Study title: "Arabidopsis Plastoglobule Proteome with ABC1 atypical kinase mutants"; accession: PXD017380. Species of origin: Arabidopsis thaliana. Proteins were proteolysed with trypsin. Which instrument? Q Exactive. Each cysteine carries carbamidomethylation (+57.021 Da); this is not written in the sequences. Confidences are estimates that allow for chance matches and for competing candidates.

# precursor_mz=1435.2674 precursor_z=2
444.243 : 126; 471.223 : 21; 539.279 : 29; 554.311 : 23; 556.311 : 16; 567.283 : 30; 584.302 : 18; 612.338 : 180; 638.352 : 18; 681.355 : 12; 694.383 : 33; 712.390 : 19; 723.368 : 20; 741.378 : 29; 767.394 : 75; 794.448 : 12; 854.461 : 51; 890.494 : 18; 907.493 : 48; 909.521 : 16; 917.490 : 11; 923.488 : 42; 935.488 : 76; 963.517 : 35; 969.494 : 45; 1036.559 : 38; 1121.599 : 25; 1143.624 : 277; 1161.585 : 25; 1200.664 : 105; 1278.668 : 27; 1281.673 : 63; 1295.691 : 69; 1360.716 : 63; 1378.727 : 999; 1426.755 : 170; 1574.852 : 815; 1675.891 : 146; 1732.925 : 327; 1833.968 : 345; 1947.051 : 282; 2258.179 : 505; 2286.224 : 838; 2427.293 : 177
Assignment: GLANDLPLELTGTPVPPSKDIEPAPEAK
Estimated confidence: very high, 99%
Modified residues: none
Chemical formula: C128H209N31O43
Monoisotopic mass: 2868.5121 Da
Precursor mass error: +2.9 ppm
Share of listed intensity explained: 89%
Bond coverage: 16 of 27
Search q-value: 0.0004
Measured neutral mass: 2868.520 Da
Order not shown by the fragments: G1-D5, P14-V15, P17-K19, P23-A24, P25-K28
Assignments:
| m/z | ion |
|---|---|
| 444.243 | y4 |
| 471.223 | b5 |
| 556.311 | a6 |
| 567.283 | b6-17 |
| 584.302 | b6 |
| 612.338 | y6 |
| 638.352 | int. PPSKDI |
| 681.355 | b7 |
| 723.368 | y7-18 |
| 741.378 | y7 |
| 794.448 | b8 |
| 854.461 | y8 |
| 917.490 | y18^2 |
| 923.488 | b9 |
| 969.494 | y9 |
| 1036.559 | b10 |
| 1143.624 | y22^2 |
| 1278.668 | b13-17 |
| 1281.673 | y12 |
| 1295.691 | b13 |
| 1360.716 | y13-18 |
| 1378.727 | y13 |
| 1426.755 | parent-17^2 |
| 1574.852 | y15 |
| 1675.891 | y16 |
| 1732.925 | y17 |
| 1833.968 | y18 |
| 1947.051 | y19 |
| 2258.179 | b22 |
| 2286.224 | y22 |